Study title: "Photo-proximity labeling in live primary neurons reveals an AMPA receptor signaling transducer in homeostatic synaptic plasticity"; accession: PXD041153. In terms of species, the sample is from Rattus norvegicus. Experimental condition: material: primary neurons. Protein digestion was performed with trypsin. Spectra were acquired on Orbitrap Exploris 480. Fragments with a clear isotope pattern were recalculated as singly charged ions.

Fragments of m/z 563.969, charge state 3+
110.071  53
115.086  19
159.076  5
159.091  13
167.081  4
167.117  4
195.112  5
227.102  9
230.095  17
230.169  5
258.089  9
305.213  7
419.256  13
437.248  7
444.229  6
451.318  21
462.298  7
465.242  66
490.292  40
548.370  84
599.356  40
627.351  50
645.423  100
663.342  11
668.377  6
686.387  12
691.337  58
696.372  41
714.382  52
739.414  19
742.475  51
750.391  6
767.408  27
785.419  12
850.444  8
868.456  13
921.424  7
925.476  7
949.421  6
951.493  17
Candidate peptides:
* [+304.2071]-C[+57.0215]PEPC[+57.0215]PPPK[+304.2071] | 99%
Mods: a TMTpro tag on the N-terminus, carbamidomethylation on C1, carbamidomethylation on C5 and a TMTpro tag on K9
Monoisotopic mass: 1688.8875 Da
Backbone bonds with an ion: 6 of 8
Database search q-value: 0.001
Observed mass: 1688.885 Da
Stretches of unproven order: P2-E3, P4-C5
Fragment annotation:
- 451.318: y1
- 548.370: y2
- 645.423: y3
- 742.475: y4
- 465.242: b1
- 691.337: b3
- 437.248: a1
- 663.342: a3
- 167.117: internal PP-CO
- 195.112: internal PP
- 227.102: internal PE
- 230.095: internal PC[+57.0215]-CO
- 258.089: internal PC[+57.0215]
- 305.213: cleaved tag